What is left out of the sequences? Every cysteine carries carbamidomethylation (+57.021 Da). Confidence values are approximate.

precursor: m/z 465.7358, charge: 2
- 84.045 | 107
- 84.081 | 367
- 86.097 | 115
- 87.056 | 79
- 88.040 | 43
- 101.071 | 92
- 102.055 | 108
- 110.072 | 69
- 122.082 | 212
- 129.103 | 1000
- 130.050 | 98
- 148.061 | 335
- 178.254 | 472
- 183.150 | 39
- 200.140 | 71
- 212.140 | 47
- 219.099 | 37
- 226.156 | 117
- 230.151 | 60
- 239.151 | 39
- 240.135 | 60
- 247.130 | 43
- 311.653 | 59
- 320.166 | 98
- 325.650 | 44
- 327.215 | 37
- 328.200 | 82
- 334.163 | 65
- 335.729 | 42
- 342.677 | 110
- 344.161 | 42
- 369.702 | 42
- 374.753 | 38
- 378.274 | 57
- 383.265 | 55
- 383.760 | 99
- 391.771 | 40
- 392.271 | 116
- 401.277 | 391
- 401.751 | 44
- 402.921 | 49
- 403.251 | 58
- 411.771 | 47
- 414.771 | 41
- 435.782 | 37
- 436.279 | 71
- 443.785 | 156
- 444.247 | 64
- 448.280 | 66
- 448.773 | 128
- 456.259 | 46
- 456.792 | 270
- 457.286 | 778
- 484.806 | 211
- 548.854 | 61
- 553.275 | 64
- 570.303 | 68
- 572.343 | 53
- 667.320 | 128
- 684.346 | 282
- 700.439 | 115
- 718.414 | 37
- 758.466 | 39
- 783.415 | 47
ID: KAQQNNVE
Conf.: 0.99
Mods: none
Elemental formula: C37H63N13O15
Mass error: +0.4 ppm
Share of listed intensity explained: 27%
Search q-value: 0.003
Specificity: one end was not made by the enzyme
Order taken from the database: K1-A2
Annotation:
- 84.045: immonium E-H2O
- 84.081: immonium K-NH3
- 87.056: immonium N
- 101.071: immonium Q
- 102.055: immonium E
- 130.050: y1-H2O
- 148.061: y1
- 200.140: b2
- 247.130: y2
- 328.200: b3
- 334.163: b6-NH3++
- 342.677: b6++
- 456.259: b4
- 553.275: b5-NH3
- 570.303: b5
- 667.320: b6-NH3
- 684.346: b6
- 783.415: b7

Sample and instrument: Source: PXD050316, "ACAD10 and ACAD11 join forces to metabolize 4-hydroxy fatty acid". Sample source (organism): Homo sapiens. HA/SBP-tagged ACAD10 affinity-purified from HepG2 lysate with anti-HA or streptavidin beads; S-Trap digestion with trypsin/LysC; nano-LC reversed-phase C18 gradient; Orbitrap Fusion Lumos DDA with HCD, Orbitrap MS1/MS2; Proteome Discoverer Sequest search. Conditions of this sample: material: cell lysate affinity pull-down; extract: anti-HA pull-down. Note that the data were acquired on Orbitrap Fusion Lumos with HCD fragmentation.